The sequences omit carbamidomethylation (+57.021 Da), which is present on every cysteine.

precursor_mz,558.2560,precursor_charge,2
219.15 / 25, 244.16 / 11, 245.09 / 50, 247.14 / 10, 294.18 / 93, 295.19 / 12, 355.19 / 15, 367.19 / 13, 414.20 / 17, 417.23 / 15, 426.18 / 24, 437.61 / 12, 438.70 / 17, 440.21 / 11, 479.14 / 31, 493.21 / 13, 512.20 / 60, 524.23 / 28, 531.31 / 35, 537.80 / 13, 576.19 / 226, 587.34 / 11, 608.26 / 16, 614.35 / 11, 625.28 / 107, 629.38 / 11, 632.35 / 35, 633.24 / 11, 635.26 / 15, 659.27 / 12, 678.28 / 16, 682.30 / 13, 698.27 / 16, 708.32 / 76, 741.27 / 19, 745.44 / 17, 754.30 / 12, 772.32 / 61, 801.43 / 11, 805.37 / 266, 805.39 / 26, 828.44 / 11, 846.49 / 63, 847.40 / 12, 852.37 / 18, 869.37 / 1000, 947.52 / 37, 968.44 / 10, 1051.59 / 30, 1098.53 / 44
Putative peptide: FVPM(+15.99)TDDFK
Probability correct: 99%
Calculated monoisotopic mass: 1114.5005 Da; Matched intensity: 74%; Bonds covered: 6 of 8; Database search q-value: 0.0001; Order not shown by the fragments: F8-K9
Fragment matches: 219.15 (a2), 245.09 (internal-PM(+15.99)), 247.14 (b2), 294.18 (y2), 426.18 (y7-H2O++), 479.14 (internal-M(+15.99)TDD), 524.23 (y4), 576.19 (internal-PM(+15.99)TDD), 625.28 (y5), 708.32 (y6-CH4SO), 754.30 (y6-H2O), 772.32 (y6), 805.37 (y7-CH4SO), 869.37 (y7), 968.44 (y8)

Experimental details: Species sampled: Saccharomyces cerevisiae. Recorded for this sample: strain: BY4741; material: isolated vacuoles; genotype: vps35 deletion; time: stationary phase. The protein sample was treated with trypsin for digestion. The instrument was timsTOF Pro.